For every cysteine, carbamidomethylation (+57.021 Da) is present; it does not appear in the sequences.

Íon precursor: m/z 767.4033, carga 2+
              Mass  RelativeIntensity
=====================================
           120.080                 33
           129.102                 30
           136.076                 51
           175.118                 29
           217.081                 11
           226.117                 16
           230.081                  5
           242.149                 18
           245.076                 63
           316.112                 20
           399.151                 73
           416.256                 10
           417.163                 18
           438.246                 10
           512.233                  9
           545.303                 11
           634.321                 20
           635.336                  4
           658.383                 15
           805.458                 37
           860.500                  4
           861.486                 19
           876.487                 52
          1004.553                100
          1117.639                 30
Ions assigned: {"y1 +R": 175.12, "y3 +QL": 416.26, "y4 +E": 545.30, "y5 +L": 658.38, "y6 +F": 805.46, "y7 +A": 876.49, "y8 +Q": 1004.55, "y9 +I": 1117.64, "b2 +DE": 245.08, "b3 +A": 316.11, "b4 +T": 417.16, "b4-H2O": 399.15, "b5-H2O": 512.23, "a2": 217.08, "IQ internal": 242.15, "imm(F)": 120.08}
Leading candidate: DEATIQAFLEQLR
Confidence: low
Other possibilities: DEATIQAFIEQLR (low)
I/L variants: identical fragment masses.
Neutral mass: 1532.792 Da

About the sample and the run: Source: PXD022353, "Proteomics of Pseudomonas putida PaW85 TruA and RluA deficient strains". The sample is from Pseudomonas putida KT2440. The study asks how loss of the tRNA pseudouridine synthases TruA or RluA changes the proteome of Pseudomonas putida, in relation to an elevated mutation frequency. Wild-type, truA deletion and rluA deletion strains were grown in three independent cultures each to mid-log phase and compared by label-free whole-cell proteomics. The sample: strain: PaW85 (KT2440 isogenic); material: whole cells; genotype: truA deletion; medium: M9 glucose + casamino acids; time: mid-log phase. Protein digestion was performed with trypsin. Instrument: LTQ Orbitrap XL.